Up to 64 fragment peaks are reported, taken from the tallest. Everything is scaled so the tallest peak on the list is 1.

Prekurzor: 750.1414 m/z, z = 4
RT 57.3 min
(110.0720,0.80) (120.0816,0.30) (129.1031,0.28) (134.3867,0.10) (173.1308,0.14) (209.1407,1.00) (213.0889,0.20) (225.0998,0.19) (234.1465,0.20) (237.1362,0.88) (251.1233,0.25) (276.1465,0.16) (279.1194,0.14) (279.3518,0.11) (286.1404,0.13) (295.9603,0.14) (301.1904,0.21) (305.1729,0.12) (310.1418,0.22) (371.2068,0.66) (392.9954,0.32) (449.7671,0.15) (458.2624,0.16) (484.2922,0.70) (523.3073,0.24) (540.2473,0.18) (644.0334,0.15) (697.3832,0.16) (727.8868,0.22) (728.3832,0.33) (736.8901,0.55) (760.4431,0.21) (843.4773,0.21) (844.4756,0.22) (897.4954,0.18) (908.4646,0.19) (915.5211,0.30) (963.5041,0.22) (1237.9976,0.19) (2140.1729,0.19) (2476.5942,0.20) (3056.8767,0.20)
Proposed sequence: HVGVHKGSLPPDFTIEQTFM(+15.99)YIIHSK
Posterior probability: 90%
Modified residues: oxidation on M20; Formula: C138H209N35O38S; Precursor mass error: +4.9 ppm; Explained intensity: 68%; Taxon: Homo sapiens
Matched peaks: 209.1407: a(2), 237.1362: b(2), 110.0720: immonium H, 484.2922: y(4), 371.2068: y(3), 736.8901: b(14)^2+, 728.3832: b(14)-NH3^2+, 120.0816: immonium F, 915.5211: b(9), 129.1031: y(1)-H2O, 963.5041: b(18)-H2O^2+, 727.8868: b(14)-H2O^2+, 310.1418: PPD internal, 844.4756: y(7)-CH4SO M+1, 760.4431: y(6), 843.4773: y(7)-CH4SO, 213.0889: PD internal, 234.1465: y(2), 225.0998: HS internal, 276.1465: b(3)-H2O, 458.2624: b(9)^2+

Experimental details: Taxonomy: Homo sapiens. Digest: trypsin. Frag. method: HCD.